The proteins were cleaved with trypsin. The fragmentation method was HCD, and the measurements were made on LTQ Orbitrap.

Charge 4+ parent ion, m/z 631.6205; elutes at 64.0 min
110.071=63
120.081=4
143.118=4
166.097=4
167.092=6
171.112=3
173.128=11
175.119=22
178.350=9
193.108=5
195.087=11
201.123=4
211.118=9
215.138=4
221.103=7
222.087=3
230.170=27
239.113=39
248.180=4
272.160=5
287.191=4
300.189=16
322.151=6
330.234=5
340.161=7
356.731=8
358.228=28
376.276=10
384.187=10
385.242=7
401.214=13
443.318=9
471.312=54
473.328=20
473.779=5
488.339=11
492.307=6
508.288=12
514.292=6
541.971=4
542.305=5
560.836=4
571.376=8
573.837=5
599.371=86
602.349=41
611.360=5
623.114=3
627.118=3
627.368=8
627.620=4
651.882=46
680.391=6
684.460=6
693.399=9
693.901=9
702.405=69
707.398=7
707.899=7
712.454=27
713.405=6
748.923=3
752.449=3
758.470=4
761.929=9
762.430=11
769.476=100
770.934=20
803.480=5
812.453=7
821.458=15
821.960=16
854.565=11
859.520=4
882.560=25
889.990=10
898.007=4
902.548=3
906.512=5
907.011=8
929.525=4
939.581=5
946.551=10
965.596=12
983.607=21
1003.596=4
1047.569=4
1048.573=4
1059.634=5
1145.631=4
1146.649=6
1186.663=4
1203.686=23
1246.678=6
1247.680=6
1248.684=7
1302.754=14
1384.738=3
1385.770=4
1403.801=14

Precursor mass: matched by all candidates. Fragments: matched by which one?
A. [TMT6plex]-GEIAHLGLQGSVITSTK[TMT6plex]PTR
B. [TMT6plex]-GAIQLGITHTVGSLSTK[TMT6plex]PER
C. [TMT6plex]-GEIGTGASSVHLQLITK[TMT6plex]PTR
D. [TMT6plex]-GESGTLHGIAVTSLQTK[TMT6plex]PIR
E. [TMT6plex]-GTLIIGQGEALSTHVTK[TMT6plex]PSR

B.

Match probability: 0.99
Fragment matches: y1+ 175.119 | y3+ 401.214 | y4+ 758.470 | y5+ 859.520 | y6+ 946.551 | y6++ 473.779 | y7+ 1059.634 | y8++ 573.837 | y9+ 1203.686 | y9++ 602.349 | y10+ 1302.754 | y10++ 651.882 | y11+ 1403.801 | y11++ 702.405 | y12++ 770.934 | y12+++ 514.292 | y13++ 821.458 | y15++ 906.512 | b1+ 287.191 | b2+ 358.228 | b3+ 471.312 | b4+ 599.371 | b5+ 712.454 | b6+ 769.476 | b7+ 882.560 | b8+ 983.607 | b9++ 560.836 | b10++ 611.360 | y3-NH3+ 384.187 | y6-NH3+ 929.525 | y9-NH3+ 1186.663 | y11-H2O++ 693.399 | y12-H2O++ 761.929 | y13-H2O++ 812.453 | b6-NH3+ 752.449 | b8-H2O+ 965.596 | a2+ 330.234 | a3+ 443.318 | a4+ 571.376 | a5+ 684.460 | a7+ 854.565 | parent-H2O++++ 627.118 | parent-NH3++++ 627.368 | LG-CO internal 143.118 | LG internal 171.112 | TV-CO internal 173.128 | TV internal 201.123 | TH-CO internal 211.118 | IT internal 215.138 | TH-H2O internal 221.103 | TH internal 239.113 | GIT internal 272.160 | THT-H2O internal 322.151 | THT internal 340.161 | LGIT internal 385.242 | H immonium 110.071 | cleaved tag 230.170 | parent-NH3++++ 13C 627.620 | y11-H2O++ 13C 693.901 | y12-H2O++ 13C 762.430 | y13++ 13C 821.960 | y15++ 13C 907.011